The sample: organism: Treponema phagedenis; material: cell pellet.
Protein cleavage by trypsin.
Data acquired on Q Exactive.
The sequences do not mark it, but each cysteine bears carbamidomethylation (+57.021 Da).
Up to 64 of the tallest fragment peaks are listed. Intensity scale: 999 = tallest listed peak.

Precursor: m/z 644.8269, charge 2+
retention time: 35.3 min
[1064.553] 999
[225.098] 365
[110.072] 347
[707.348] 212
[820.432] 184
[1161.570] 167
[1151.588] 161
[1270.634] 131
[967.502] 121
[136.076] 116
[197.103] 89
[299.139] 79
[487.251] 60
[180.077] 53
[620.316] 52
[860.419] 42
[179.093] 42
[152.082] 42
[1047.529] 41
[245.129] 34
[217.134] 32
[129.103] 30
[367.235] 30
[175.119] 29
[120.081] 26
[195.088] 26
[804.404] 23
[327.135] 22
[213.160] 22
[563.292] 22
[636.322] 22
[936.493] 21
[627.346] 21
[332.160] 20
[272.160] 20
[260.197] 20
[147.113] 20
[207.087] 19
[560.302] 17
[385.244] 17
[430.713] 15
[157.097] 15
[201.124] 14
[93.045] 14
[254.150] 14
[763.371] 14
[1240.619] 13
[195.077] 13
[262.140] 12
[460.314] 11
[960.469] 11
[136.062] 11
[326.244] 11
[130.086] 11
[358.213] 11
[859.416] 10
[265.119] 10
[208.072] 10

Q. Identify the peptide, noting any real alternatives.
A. HSPFLSGYRPQ
Confidence: firm

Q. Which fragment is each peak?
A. 110.07 [H immonium], 120.08 [F immonium], 136.08 [Y immonium], 197.10 [a2], 201.12 [internal LS], 207.09 [b2-H2O], 217.13 [internal PF-CO], 225.10 [b2], 245.13 [internal PF], 332.16 [internal SPF], 358.21 [internal PFL], 563.29 [y4], 620.32 [y5], 707.35 [y6], 820.43 [y7], 967.50 [y8], 1047.53 [y9-NH3], 1064.55 [y9], 1151.59 [y10]

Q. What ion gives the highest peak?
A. That's y9 at m/z 1064.553, in other words the last 9 residues (PFLSGYRPQ), charge 1+.

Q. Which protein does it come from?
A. Elongation factor Tu (tufA, A0A0B7GXP9, Treponema phagedenis), residues 321 to 331.

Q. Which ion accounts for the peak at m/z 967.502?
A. It is y8 at m/z 967.502: the last 8 residues (FLSGYRPQ), charge 1+.